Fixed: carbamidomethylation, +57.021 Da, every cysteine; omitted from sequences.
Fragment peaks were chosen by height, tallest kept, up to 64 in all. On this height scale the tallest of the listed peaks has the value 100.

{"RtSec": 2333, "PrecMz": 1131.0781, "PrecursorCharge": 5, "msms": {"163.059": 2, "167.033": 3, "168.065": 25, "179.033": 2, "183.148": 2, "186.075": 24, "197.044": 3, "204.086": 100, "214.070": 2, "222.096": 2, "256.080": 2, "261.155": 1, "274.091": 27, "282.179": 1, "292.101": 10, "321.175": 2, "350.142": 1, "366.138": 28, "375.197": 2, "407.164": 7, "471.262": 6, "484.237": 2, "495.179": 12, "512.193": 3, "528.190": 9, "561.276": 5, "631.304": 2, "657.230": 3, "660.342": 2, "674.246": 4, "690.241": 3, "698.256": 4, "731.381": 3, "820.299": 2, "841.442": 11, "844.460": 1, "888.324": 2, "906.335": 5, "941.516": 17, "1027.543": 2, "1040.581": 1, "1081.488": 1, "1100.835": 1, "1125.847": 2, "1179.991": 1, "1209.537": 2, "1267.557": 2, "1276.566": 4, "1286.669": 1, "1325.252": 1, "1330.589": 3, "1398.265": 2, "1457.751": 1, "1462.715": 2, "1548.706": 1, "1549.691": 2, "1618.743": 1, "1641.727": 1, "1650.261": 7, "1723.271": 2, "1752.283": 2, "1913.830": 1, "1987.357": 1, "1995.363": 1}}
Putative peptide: M(ox)HYDQSQPPYYN(HexNAc5Hex5Fuc1NeuAc2)VTAMNVPIAVWNGGK via the M+1 peak [0.90]
Theoretical neutral mass: 5649.3367 Da
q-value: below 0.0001
Residues whose order the peaks leave open: M1-Q7, P8-V13, T14-N17, G25-K27
Ion assignments:
261.155: y3
375.197: y4
561.276: y5
660.342: y6
731.381: y7
844.460: y8
941.516: y9
471.262: y9++
1040.581: y10
1457.751: y14
906.335: b7
888.324: b7-H2O
168.065: HexNAc-2H2O oxonium
186.075: HexNAc-H2O oxonium
204.086: HexNAc oxonium
274.091: NeuAc-H2O oxonium
292.101: NeuAc oxonium
366.138: HexHexNAc oxonium
512.193: HexHexNAcFuc oxonium
528.190: Hex2HexNAc oxonium
657.230: HexHexNAcNeuAc oxonium
1548.706: Y0++
1650.261: Y1++
1723.271: Y1+Fuc++
1913.830: Y4++
282.179: PIA internal

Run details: The peptides come from proteins digested with trypsin. Precursor fragmentation: HCD.